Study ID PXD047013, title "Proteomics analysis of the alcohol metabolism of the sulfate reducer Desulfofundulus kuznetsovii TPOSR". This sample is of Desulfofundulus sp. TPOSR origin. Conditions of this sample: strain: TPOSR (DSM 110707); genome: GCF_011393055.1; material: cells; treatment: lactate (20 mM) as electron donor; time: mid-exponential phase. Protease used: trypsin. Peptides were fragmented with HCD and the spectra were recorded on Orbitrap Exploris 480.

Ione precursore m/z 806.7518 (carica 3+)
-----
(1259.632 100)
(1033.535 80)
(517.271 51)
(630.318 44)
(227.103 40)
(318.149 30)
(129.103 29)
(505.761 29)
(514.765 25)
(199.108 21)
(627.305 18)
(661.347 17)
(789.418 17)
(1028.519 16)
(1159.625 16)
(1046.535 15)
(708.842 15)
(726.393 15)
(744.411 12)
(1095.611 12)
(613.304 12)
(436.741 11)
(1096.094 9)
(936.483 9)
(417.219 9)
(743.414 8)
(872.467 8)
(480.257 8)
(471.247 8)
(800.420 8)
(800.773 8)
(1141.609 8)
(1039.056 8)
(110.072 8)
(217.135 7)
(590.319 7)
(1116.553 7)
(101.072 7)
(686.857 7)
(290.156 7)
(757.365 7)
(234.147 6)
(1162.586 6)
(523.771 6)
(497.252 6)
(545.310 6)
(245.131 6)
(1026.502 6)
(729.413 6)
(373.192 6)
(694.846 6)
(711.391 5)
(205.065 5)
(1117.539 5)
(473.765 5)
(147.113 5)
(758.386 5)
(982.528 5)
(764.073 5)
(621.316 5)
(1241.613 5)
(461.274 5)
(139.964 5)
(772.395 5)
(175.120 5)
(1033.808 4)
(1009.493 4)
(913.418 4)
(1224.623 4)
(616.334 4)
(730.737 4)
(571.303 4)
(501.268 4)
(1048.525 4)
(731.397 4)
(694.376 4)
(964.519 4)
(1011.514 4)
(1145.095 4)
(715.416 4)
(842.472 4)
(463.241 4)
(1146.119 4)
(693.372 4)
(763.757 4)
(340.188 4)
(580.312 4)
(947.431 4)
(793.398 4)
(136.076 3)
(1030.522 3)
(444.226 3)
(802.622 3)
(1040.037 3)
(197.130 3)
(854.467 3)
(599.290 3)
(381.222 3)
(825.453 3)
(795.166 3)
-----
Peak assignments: 101.07 -> Q immonium; 129.10 -> y1-H2O; 147.11 -> y1; 199.11 -> internal-PE-CO; 205.07 -> b2; 217.14 -> internal-PF-CO; 227.10 -> internal-PE; 234.15 -> y2; 245.13 -> internal-PF; 290.16 -> a3; 318.15 -> b3; 340.19 -> internal-LPE; 417.22 -> b4; 436.74 -> b8++; 444.23 -> internal-PFQA; 461.27 -> y4; 471.25 -> b9-H2O++; 480.26 -> b9++; 514.77 -> b10-H2O++; 517.27 -> y9++; 523.77 -> b10++; 545.31 -> b5; 571.30 -> b11-H2O++; 580.31 -> b11++; 590.32 -> y5; 621.32 -> y11-H2O++; 630.32 -> y11++; 661.35 -> y6; 686.86 -> y12++; 693.37 -> b13++; 726.39 -> b7-H2O; 744.41 -> b7; 772.40 -> y7-NH3; 789.42 -> y7; 854.47 -> b8-H2O; 872.47 -> b8; 936.48 -> y8; 1028.52 -> b10-H2O; 1033.54 -> y9; 1046.54 -> b10; 1141.61 -> b11-H2O; 1159.63 -> b11; 1162.59 -> y10; 1241.61 -> y11-H2O; 1259.63 -> y11
Putative peptide: M[+15.9949]GIVKAQQSSLPEPFQAENLSK
Confidence: very strong
Lower-ranked matches: none
PTMs: oxidation on M1
Elemental formula: C105H172N28O35S
Mass error: +3.1 ppm
Backbone bonds with an ion: 18 of 21
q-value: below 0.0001
From protein: Putative adenylylsulfate reductase-associated electron transfer protein QmoB (SAMN02745219_03060, A0A1M6L585)
Position in protein: 115-136
Residues the ladder does not order: M1-G2, A6-Q7, N19-L20